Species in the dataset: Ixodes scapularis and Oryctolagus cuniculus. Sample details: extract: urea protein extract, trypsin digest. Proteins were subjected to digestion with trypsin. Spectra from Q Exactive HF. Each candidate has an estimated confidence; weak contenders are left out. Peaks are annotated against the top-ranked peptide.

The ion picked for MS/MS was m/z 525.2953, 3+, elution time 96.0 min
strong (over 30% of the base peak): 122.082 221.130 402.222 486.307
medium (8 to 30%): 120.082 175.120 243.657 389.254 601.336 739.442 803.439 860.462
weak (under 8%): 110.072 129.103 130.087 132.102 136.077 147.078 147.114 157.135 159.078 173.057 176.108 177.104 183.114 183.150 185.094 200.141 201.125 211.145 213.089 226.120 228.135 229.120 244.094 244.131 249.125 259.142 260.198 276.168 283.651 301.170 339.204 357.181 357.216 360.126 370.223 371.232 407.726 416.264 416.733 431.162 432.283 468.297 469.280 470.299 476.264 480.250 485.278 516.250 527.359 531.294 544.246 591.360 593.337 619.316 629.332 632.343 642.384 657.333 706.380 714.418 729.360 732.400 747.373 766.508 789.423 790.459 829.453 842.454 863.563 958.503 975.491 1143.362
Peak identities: 120.082 imm(F), 173.057 int. DG, 175.120 y1, 183.150 int. PL-CO, 185.094 int. DP-CO, 201.125 a2, 211.145 int. PL, 213.089 int. DP, 229.120 b2, 243.657 y4(2+), 244.094 int. DGA, 244.131 int. DK, 259.142 y2-NH3, 276.168 y2, 301.170 y5(2+), 339.204 b3-H2O, 357.181 int. DGAL, 357.216 b3, 389.254 y3, 468.297 y4-H2O, 469.280 y4-NH3, 470.299 b4, 486.307 y4, 601.336 y5, 714.418 y6, 732.400 b6, 789.423 b7, 842.454 b8-H2O, 860.462 b8
Match: IDKLFDGALDPLTR
Match probability: 0.99
Molecular formula: C71H116N18O22 | Monoisotopic mass: 1572.8512 Da | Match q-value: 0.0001